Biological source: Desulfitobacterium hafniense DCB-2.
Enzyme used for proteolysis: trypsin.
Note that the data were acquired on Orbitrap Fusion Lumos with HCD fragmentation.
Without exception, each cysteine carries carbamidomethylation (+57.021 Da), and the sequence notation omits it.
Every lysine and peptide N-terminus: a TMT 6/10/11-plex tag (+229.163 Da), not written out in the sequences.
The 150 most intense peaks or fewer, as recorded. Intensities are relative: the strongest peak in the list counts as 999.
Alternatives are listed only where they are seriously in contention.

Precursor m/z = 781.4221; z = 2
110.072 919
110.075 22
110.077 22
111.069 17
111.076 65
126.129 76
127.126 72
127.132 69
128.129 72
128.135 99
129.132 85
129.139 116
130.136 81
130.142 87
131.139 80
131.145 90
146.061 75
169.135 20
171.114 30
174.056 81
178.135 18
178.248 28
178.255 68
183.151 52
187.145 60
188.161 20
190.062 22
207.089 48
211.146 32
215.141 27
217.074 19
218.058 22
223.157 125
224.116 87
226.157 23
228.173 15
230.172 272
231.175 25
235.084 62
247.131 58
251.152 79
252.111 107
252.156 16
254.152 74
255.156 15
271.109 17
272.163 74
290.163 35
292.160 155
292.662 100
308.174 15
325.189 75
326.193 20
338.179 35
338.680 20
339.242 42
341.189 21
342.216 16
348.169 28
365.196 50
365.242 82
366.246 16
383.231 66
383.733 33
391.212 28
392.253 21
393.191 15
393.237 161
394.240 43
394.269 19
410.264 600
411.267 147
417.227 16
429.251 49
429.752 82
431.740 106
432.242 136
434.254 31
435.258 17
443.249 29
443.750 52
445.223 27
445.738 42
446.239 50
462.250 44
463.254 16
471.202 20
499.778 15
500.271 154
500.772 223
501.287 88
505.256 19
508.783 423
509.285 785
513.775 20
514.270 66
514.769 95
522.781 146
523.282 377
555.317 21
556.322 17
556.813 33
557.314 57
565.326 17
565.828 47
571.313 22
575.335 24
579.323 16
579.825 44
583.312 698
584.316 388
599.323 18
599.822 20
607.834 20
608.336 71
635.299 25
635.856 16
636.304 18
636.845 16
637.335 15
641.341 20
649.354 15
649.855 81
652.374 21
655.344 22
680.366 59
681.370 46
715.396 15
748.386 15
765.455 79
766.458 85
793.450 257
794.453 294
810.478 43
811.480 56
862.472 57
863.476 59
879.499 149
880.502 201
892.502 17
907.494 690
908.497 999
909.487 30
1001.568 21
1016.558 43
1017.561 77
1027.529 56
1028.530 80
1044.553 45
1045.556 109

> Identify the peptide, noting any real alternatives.
YW[Trp->Kynurenin]PLNHIGTID (good, 90%)

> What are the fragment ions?
110.072 -> immonium H | 126.129 -> tag reporter | 127.126 -> tag reporter | 127.132 -> tag reporter | 128.129 -> tag reporter | 128.135 -> tag reporter | 129.132 -> tag reporter | 129.139 -> tag reporter | 130.136 -> tag reporter | 130.142 -> tag reporter | 131.139 -> tag reporter | 131.145 -> tag reporter | 230.172 -> intact tag | 231.175 -> intact tag 13C | 247.131 -> y2 | 254.152 -> internal-IGT-H2O | 255.156 -> internal-IGT-H2O 13C | 272.163 -> internal-IGT | 308.174 -> internal-HIG | 325.189 -> internal-PLN | 326.193 -> internal-PLN 13C | 365.196 -> internal-LNH | 365.242 -> a1 | 366.246 -> a1 13C | 393.237 -> b1 | 394.240 -> b1 13C | 462.250 -> internal-PLNH | 463.254 -> internal-PLNH 13C | 500.271 -> y5-H2O | 513.775 -> b6-H2O++ | 514.270 -> b6-NH3++ | 522.781 -> b6++ | 555.317 -> a2 | 575.335 -> internal-PLNHI | 579.323 -> b7++ | 583.312 -> b2 | 584.316 -> b2 13C | 599.323 -> b8-NH3++ | 599.822 -> b8-NH3++ 13C | 607.834 -> b8++ | 637.335 -> y6-H2O | 649.354 -> b9-H2O++ | 652.374 -> a3 | 655.344 -> y6 | 680.366 -> b3 | 681.370 -> b3 13C | 765.455 -> a4 | 793.450 -> b4 | 879.499 -> a5 | 907.494 -> b5 | 1016.558 -> a6 | 1027.529 -> b6-NH3 | 1044.553 -> b6

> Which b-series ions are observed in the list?
b1, b2, b3, b4, b5, b6, b7 and b8.